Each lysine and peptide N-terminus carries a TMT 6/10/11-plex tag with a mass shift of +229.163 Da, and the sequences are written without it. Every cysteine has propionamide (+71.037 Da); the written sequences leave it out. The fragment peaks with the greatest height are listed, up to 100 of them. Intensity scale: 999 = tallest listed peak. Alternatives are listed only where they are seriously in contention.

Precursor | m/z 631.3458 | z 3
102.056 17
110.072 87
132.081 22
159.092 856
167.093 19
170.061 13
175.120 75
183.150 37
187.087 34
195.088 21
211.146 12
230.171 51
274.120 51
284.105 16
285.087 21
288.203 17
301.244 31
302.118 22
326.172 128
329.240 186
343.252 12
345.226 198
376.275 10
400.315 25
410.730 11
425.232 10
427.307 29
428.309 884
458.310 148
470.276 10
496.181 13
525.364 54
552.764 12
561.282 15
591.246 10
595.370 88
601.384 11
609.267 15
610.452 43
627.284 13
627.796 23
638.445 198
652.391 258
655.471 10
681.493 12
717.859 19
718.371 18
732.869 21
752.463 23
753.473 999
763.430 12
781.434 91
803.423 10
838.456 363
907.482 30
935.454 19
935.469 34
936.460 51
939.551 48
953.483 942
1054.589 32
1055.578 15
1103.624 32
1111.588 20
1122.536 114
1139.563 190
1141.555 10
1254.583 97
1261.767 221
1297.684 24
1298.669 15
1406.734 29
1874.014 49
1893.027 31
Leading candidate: VVPLDWN(deam)GEGHIGLR (99%)
Mods: deamidation on N7
Molecular formula: C83[13C]4H135N22[15N]O24
From protein: Contactin associated protein-like 2 (Cntnap2, E9QNF7)
Observed mass: 1891.016 Da
Annotated peaks: imm(E) = 102.06, imm(H) = 110.07, imm(W) = 159.09, int. GH-CO = 167.09, y1 = 175.12, int. PL-CO = 183.15, int. GH = 195.09, int. PL = 211.15, whole tag = 230.17, y2 = 288.20, a1 = 301.24, int. PLD = 326.17, b1 = 329.24, y3 = 345.23, a2 = 400.32, y8-H2O++ = 410.73, b2 = 428.31, y4 = 458.31, b3 = 525.36, y10-H2O++ = 561.28, y5 = 595.37, a4 = 610.45, int. PLDWN(deam) = 627.28, y11++ = 627.80, b4 = 638.45, y6 = 652.39, y13++ = 732.87, b5 = 753.47, y7-H2O = 763.43, y7 = 781.43, y8 = 838.46, y9-H2O = 935.47, y9-NH3 = 936.46, b6 = 939.55, y9 = 953.48, b7 = 1054.59, y10-NH3 = 1122.54, y10 = 1139.56, y11 = 1254.58

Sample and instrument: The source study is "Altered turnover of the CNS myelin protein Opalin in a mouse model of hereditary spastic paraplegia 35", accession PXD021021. The sample was obtained from Mus musculus. Sample details: material: brain myelin; mixed conditions: wild type and FA2H knockout at 6, 13 and 17 months. Protease for the digest: trypsin. The instrument used was LTQ Orbitrap Velos. Fragment peaks have been charge-reduced to 1+ wherever their charge could be determined.